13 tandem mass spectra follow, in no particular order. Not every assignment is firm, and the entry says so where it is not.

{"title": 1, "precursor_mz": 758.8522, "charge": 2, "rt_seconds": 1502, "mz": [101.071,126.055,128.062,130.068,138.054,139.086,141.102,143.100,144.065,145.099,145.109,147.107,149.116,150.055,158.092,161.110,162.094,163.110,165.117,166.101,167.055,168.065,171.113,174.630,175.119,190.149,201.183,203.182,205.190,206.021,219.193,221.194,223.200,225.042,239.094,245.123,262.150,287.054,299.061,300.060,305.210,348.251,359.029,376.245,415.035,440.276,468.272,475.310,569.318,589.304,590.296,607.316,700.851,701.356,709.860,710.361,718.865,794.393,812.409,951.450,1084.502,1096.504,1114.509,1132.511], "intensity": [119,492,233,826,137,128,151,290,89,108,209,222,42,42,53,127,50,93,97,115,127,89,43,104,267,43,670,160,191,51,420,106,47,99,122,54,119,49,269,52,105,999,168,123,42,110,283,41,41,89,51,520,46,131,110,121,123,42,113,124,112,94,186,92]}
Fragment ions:
y1 +R 175.119
y2 +S 262.150
y5 +PTF 607.316
b1 +[iTRAQ8plex]-Y 468.272
b2 +T 569.318
y1-17 158.092
y2-17 245.123
y5-18 589.304
y5-17 590.296
y9-98 951.450
b5-98 812.409
a1 440.276
precursor-98^2 709.860
tag ion 305.210
precursor-98^2 M+1 710.361
Hits: {"[iTRAQ8plex]-YTSSS[Phospho]PTFSR": "moderate, 70%", "[iTRAQ8plex]-YTSS[Phospho]SPTFSR": "very weak, 15%", "[iTRAQ8plex]-YTS[Phospho]SSPTFSR": "very weak, 10%"}

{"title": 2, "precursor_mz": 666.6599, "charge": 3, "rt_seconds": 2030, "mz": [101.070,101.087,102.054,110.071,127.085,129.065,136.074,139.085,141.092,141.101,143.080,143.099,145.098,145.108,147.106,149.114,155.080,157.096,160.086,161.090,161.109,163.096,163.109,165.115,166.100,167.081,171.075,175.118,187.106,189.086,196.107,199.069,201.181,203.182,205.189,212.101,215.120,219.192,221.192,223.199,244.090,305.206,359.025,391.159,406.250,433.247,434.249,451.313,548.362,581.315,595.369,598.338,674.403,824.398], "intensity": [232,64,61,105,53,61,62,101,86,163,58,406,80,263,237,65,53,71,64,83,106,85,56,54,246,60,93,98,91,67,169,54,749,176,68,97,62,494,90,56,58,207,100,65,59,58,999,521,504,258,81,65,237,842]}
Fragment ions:
y1 +K[iTRAQ8plex] 451.313
y2 +P 548.362
b1 +[iTRAQ8plex]-E 434.249
b2 +F 581.315
b4 +QD 824.398
y4-98 674.403
a1 406.250
int. FQD 391.159
imm Q 101.070
imm E 102.054
tag ion 305.206
Hits: {"[iTRAQ8plex]-EFQDVSTDGS[Phospho]PK[iTRAQ8plex]": "strong, 90%"}
Modified residues: an iTRAQ 8-plex tag on the N-terminus, phosphorylation on S10 and an iTRAQ 8-plex tag on K12 | Bonds covered: 5 of 11

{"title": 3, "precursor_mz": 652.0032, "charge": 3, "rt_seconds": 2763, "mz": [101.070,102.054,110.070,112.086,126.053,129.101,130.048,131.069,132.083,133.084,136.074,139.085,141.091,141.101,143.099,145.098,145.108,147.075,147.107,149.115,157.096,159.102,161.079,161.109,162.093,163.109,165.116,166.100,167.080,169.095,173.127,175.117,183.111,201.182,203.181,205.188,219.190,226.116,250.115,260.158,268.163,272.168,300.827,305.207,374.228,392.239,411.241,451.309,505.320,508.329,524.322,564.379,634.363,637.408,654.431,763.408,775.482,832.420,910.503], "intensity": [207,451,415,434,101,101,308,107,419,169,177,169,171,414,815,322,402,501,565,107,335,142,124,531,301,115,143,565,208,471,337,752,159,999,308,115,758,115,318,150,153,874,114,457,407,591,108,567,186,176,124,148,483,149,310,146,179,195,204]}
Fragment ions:
y1 +R 175.117
y2 +P 272.168
y5 +LLR 654.431
b1 +[iTRAQ8plex]-S 392.239
b2 +L 505.320
b3 +E 634.363
b4 +E 763.408
y3-17 411.241
y4-17 524.322
y5-17 637.408
y8-17 910.503
b5-98 832.420
imm E 102.054
imm R-17 112.086
tag ion 305.207
Hits: {"[iTRAQ8plex]-SLEES[Phospho]PSADLLRPR": "strong, 90%", "[iTRAQ8plex]-SLEESPS[Phospho]ADLLRPR": "very weak, 5%"}
Modified residues: an iTRAQ 8-plex tag on the N-terminus and phosphorylation on S5 | Bonds covered: 7 of 13 | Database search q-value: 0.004

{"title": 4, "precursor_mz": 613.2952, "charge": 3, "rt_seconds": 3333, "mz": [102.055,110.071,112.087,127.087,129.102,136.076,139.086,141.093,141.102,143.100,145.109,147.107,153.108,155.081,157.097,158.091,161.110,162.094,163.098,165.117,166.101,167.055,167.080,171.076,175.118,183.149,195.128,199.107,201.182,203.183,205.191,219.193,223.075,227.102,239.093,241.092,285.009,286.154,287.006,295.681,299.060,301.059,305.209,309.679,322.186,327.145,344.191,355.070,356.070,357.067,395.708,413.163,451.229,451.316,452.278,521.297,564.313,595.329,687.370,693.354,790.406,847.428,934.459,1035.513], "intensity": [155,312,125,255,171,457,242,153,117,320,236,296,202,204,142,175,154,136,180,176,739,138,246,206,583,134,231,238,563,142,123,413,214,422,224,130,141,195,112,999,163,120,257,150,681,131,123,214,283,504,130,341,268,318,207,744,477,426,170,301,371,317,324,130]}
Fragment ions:
y1 +R 175.118
y2 +F 322.186
y3 +E 451.229
y4 +L 564.313
y5 +E 693.354
y6 +P 790.406
y6^2 395.708
y7 +G 847.428
y8 +S 934.459
y9 +T 1035.513
b1 +[iTRAQ8plex]-F 452.278
y1-17 158.091
b2-98 521.297
imm E 102.055
imm R-17 112.087
Hits: {"[iTRAQ8plex]-FS[Phospho]PSTSGPELEFR": "very strong, 98%"}
Modified residues: an iTRAQ 8-plex tag on the N-terminus and phosphorylation on S2 | Bonds covered: 10 of 12 | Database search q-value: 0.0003

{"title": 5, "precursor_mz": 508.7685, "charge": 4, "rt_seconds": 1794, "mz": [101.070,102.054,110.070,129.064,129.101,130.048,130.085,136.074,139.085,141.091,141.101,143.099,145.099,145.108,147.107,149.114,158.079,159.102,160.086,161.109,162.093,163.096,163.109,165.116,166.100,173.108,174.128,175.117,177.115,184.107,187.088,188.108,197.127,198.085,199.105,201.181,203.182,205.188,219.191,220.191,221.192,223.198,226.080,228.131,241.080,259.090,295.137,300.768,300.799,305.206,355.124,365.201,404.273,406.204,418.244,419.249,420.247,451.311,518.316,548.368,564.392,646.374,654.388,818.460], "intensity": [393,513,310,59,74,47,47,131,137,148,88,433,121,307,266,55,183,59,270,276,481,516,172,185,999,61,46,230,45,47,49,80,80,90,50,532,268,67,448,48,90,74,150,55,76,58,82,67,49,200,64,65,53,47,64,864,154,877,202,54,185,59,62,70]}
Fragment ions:
y1 +K[iTRAQ8plex] 451.311
y2 +L 564.392
b1 +[iTRAQ8plex]-N 419.249
b2 +V 518.316
b3 +Q 646.374
imm Q 101.070
imm E 102.054
tag ion 305.206
Hits: {"[iTRAQ8plex]-NVQAT[Phospho]PSQEELK[iTRAQ8plex]": "weak, 55%", "[iTRAQ8plex]-NVQATPS[Phospho]QEELK[iTRAQ8plex]": "very weak, 35%"}

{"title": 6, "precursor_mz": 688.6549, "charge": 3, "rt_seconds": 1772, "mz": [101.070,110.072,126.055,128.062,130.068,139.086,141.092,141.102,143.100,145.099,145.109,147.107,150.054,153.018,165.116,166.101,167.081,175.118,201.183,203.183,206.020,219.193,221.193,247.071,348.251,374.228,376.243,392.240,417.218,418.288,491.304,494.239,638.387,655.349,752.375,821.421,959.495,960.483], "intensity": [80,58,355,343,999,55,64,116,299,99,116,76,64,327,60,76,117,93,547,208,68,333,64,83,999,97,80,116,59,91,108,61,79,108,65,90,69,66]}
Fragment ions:
y1 +R 175.118
y4 +ATM[Oxidation] 494.239
b1 +[iTRAQ8plex]-S 392.240
b2 +V 491.304
b3 +F 638.387
y6-64 655.349
imm Q 101.070
Hits: {"[iTRAQ8plex]-SVFTNNNPS[Phospho]PQATM[Oxidation]R": "moderate, 70%", "[iTRAQ8plex]-SVFT[Phospho]NNNPSPQATM[Oxidation]R": "very weak, 15%"}

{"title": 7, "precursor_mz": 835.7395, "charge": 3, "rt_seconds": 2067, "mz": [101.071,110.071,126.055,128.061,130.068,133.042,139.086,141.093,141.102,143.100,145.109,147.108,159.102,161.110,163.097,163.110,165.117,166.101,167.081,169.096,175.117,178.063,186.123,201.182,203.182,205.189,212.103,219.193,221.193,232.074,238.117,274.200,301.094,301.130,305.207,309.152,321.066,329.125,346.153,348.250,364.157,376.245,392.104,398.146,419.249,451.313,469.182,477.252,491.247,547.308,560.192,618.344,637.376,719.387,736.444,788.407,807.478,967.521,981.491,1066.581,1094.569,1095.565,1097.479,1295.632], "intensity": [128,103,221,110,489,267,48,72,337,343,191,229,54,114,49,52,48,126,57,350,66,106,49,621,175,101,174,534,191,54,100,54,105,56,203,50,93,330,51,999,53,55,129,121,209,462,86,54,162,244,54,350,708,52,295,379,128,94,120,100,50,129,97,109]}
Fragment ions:
y1 +K[iTRAQ8plex] 451.313
y3 +GE 637.376
y4 +V 736.444
y5 +A 807.478
y9 1295.632
b1 +[iTRAQ8plex]-N 419.249
b2 +Q 547.308
b3 +A 618.344
b4 +T 719.387
b7 +S[Phospho]PN 1097.479
b5-98 788.407
int. PAC[Carbamidomethyl] 329.125
int. AC[Carbamidomethyl]C[Carbamidomethyl] 392.104
int. PAC[Carbamidomethyl]C[Carbamidomethyl]A 560.192
imm Q 101.071
imm C(cam) 133.042
tag ion 305.207
Hits: {"[iTRAQ8plex]-NQATS[Phospho]PNIPAC[Carbamidomethyl]C[Carbamidomethyl]AVGEK[iTRAQ8plex]": "very strong, 98%"}
Modified residues: an iTRAQ 8-plex tag on the N-terminus, phosphorylation on S5, carbamidomethylation on C11, carbamidomethylation on C12 and an iTRAQ 8-plex tag on K17 | Bonds covered: 10 of 16 | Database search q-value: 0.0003

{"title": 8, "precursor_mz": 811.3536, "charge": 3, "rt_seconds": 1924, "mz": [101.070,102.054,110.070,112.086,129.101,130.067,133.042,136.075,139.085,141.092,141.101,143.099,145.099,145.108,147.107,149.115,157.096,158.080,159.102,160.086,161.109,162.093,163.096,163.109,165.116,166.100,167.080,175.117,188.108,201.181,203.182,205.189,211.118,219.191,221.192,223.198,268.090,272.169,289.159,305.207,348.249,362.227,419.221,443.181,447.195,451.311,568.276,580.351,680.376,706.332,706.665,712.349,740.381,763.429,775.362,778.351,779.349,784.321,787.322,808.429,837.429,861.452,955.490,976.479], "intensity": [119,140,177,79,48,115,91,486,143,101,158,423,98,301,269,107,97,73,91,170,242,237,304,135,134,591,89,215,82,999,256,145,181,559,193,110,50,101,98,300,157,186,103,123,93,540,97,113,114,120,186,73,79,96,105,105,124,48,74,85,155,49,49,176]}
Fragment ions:
y1 +K[iTRAQ8plex] 451.311
y2 +E 580.351
y3 +C[Carbamidomethyl] 740.381
y4 +P 837.429
y4^2 419.221
b1 +[iTRAQ8plex]-G 362.227
b6 861.452
b7 +D 976.479
imm E 102.054
imm C(cam) 133.042
imm Y 136.075
tag ion 305.207
Hits: {"[iTRAQ8plex]-GPSTVDDY[Phospho]C[Carbamidomethyl]TDPC[Carbamidomethyl]EK[iTRAQ8plex]": "moderate, 80%", "[iTRAQ8plex]-GPSTVDDYC[Carbamidomethyl]T[Phospho]DPC[Carbamidomethyl]EK[iTRAQ8plex]": "very weak, 15%"}

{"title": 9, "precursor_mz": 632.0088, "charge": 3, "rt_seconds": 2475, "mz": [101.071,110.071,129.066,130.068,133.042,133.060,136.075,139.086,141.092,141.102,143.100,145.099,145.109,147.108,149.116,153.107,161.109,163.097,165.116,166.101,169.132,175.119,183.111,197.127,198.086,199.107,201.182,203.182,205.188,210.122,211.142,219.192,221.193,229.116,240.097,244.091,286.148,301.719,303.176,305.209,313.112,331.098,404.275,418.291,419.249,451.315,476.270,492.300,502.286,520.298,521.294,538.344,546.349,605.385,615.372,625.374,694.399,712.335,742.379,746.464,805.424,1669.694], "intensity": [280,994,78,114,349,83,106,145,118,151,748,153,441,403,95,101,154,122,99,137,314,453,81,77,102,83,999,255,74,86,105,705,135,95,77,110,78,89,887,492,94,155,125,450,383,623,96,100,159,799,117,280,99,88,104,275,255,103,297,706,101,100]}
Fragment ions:
y1 +K[iTRAQ8plex] 451.315
y2 +S 538.344
y3 +S 625.374
b1 +[iTRAQ8plex]-N 419.249
b2 +T 520.298
b4 +LL 746.464
y4-98 694.399
b2-18 502.286
b3-18 615.372
a2 492.300
a3 605.385
imm Q 101.071
tag ion 305.209
Hits: {"[iTRAQ8plex]-NTLLLDQS[Phospho]SSK[iTRAQ8plex]": "strong, 95%"}
Modified residues: an iTRAQ 8-plex tag on the N-terminus, phosphorylation on S8 and an iTRAQ 8-plex tag on K11 | Bonds covered: 6 of 10 | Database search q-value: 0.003

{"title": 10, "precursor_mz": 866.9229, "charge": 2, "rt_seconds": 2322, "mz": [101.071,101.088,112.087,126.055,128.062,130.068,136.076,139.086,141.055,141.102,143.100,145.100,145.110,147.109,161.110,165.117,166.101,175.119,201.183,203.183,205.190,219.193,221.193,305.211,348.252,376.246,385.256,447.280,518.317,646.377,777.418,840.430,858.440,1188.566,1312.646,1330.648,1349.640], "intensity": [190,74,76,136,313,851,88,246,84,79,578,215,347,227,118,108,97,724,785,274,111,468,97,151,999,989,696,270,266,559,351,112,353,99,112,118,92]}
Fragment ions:
y1 +R 175.119
y3 +PI 385.256
b1 +[iTRAQ8plex]-A 376.246
b2 +A 447.280
b3 +A 518.317
b4 +Q 646.377
b5 +M 777.418
y8-98 858.440
y11-98 1188.566
a1 348.252
imm Q 101.071
imm R-17 112.087
imm Y 136.076
tag ion 305.211
Hits: {"[iTRAQ8plex]-AAAQMPGYSS[Phospho]PIR": "strong, 85%", "[iTRAQ8plex]-AAAQMPGYS[Phospho]SPIR": "very weak, 15%"}
Modified residues: an iTRAQ 8-plex tag on the N-terminus and phosphorylation on S10 | Bonds covered: 7 of 12

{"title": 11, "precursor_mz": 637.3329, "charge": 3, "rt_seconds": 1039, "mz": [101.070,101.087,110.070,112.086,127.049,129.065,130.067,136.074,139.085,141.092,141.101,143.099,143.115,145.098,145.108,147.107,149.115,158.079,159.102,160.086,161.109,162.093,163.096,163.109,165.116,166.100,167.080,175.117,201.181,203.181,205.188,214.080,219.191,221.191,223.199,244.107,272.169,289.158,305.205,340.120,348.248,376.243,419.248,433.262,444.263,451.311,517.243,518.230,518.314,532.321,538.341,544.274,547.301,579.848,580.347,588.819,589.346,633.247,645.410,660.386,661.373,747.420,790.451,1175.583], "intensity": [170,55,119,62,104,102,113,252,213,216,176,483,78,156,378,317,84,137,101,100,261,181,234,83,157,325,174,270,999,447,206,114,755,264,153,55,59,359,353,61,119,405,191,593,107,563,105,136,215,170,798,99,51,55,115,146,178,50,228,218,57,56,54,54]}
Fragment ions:
y1 +K[iTRAQ8plex] 451.311
y2 +S 538.341
b4 660.386
b5 +S 747.420
b11-98 1175.583
imm Q 101.070
Hits: {"[iTRAQ8plex]-QVGASS[Phospho]GSSGAVSK[iTRAQ8plex]": "weak, 45%", "[iTRAQ8plex]-QVGAS[Phospho]SGSSGAVSK[iTRAQ8plex]": "very weak, 20%", "[iTRAQ8plex]-QVGASSGS[Phospho]SGAVSK[iTRAQ8plex]": "very weak, 15%", "[iTRAQ8plex]-QVGASSGSS[Phospho]GAVSK[iTRAQ8plex]": "very weak, 10%"}

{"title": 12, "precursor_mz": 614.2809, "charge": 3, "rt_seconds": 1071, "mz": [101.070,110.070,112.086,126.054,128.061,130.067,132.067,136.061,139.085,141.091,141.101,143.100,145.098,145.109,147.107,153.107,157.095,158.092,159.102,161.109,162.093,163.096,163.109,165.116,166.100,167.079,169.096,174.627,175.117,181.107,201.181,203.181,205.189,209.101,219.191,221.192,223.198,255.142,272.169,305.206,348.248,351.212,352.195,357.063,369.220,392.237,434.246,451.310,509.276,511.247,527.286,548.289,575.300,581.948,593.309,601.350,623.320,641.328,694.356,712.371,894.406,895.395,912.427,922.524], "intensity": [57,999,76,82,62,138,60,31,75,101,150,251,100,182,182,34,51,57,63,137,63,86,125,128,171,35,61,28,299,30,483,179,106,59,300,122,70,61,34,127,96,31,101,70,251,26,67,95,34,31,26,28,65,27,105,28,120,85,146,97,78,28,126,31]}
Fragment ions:
y1 +R 175.117
y2 +P 272.169
y3 +P 369.220
b1 +[iTRAQ8plex]-S 392.237
b3 +SN 593.309
b6 +FGD 912.427
y1-17 158.092
y2-17 255.142
y3-18 351.212
y3-17 352.195
y5-98 509.276
y6-98 623.320
y7-98 694.356
b3-18 575.300
b6-18 894.406
b6-17 895.395
imm H 110.070
imm R-17 112.086
Hits: {"[iTRAQ8plex]-SSNFGDHANAS[Phospho]PPR": "strong, 95%"}
Modified residues: an iTRAQ 8-plex tag on the N-terminus and phosphorylation on S11 | Bonds covered: 6 of 13

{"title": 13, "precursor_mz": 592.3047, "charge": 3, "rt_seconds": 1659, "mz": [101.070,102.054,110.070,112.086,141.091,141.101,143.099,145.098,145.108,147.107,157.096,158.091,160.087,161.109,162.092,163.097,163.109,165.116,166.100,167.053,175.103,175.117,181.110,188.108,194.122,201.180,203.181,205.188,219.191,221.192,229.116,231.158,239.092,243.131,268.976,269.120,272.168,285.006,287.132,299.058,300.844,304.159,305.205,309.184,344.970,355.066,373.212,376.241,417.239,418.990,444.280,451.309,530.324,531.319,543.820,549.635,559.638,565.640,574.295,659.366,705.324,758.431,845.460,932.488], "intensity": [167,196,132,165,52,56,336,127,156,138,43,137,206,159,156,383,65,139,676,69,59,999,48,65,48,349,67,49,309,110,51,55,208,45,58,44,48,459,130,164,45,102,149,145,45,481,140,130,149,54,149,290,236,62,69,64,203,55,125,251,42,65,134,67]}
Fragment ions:
y1 +R 175.117
y2 +E 304.159
y3 +I 417.239
y4 +I 530.324
y5 +E 659.366
y6 +V 758.431
y7 +S 845.460
y8 +S 932.488
b1^2 +[iTRAQ8plex]-R 231.158
y1-17 158.091
y2-17 287.132
b2-17 531.319
b3-98^2 309.184
b4-98^2 373.212
b8-98^2 574.295
precursor-98^3 559.638
imm Q 101.070
imm E 102.054
imm R-17 112.086
Hits: {"[iTRAQ8plex]-RSS[Phospho]QSSVEIIER": "strong, 95%"}
Modified residues: an iTRAQ 8-plex tag on the N-terminus and phosphorylation on S3 | Bonds covered: 9 of 11

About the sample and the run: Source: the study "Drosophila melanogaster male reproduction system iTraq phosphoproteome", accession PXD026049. Taxon: Drosophila melanogaster. The protease here was trypsin. Instrument: Q Exactive HF; fragmentation: HCD.